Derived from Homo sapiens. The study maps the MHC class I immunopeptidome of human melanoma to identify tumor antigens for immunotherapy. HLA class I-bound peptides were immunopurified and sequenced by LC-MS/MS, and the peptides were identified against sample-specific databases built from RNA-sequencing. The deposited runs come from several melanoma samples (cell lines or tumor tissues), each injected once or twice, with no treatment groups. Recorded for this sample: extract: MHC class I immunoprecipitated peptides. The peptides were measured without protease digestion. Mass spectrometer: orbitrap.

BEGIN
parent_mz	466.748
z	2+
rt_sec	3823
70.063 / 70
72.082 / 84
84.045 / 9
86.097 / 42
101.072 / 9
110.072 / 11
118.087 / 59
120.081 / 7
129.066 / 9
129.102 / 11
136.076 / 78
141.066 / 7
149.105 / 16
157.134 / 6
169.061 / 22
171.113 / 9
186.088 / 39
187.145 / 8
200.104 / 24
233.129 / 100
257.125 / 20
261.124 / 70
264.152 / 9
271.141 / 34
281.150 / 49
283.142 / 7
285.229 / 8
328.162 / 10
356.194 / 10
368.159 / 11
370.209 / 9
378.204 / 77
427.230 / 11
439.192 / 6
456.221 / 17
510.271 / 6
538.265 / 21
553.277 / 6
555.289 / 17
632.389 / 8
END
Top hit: GQAQAVPYV
Chance of being right: 0.99
Could also be: none close
Calculated monoisotopic mass: 931.4763 Da; Explained intensity: 75%; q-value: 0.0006; From protein: L-fucose dehydrogenase (HSD17B14, Q9BPX1); Residues: 147-155; Order not shown by the fragments: G1-Q2, Q4-A5
What each peak is: 233.129 internal PY-CO; 72.082 Imm-V; 136.076 Imm-Y; 378.204 y3+; 261.124 internal PY; 118.087 y1+; 281.150 y2+; 186.088 b2+; 271.141 internal AQA; 200.104 internal QA; 169.061 b2-NH3+; 538.265 b6-NH3+; 257.125 b3+; 555.289 b6+; 456.221 b5+; 368.159 b4-NH3+; 328.162 internal QAQ; 101.072 Imm-Q; 84.045 Imm-Q-NH3; 171.113 internal AV; 370.209 internal AQAV; 439.192 b5-NH3+